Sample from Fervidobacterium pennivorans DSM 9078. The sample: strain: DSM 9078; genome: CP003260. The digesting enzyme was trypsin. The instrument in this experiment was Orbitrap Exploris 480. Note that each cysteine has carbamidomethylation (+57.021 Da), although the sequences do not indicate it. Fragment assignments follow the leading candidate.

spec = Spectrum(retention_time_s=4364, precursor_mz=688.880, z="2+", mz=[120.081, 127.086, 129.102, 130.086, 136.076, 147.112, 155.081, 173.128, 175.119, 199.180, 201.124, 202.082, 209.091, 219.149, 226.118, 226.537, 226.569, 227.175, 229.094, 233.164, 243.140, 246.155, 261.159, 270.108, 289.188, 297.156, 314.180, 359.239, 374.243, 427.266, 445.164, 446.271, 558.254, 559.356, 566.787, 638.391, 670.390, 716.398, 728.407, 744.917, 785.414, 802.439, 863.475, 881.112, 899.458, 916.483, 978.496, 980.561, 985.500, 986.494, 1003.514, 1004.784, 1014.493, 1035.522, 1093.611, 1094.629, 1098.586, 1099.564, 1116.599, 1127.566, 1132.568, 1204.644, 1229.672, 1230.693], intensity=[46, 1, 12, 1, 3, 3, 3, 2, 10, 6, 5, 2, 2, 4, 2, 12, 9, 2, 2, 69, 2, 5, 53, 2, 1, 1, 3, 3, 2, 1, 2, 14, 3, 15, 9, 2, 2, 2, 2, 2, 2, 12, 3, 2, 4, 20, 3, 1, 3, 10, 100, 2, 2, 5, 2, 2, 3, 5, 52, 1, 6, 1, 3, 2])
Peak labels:
- 175.119: y1 +R
- 246.155: y2 +A
- 359.239: y3 +L
- 446.271: y4 +S
- 559.356: y5 +I
- 802.439: y7 +NE
- 916.483: y8 +N
- 1003.514: y9 +S
- 1116.599: y10 +I
- 1229.672: y11 +L
- 261.159: b2 +FL
- 374.243: b3 +I
- 670.390: y6-H2O
- 785.414: y7-NH3
- 899.458: y8-NH3
- 985.500: y9-H2O
- 986.494: y9-NH3
- 1098.586: y10-H2O
- 1099.564: y10-NH3
- 233.164: a2
- 173.128: internal IS-CO
- 199.180: internal LI-CO
- 201.124: internal IS
- 202.082: internal SN
- 227.175: internal LI
- 229.094: internal NN
- 445.164: internal SNNE
- 120.081: immonium F
Rank 1: FLISNNEISLAR (50%); else FLISNNELSLAR (50%)
These differ only by I and L, which have the same mass.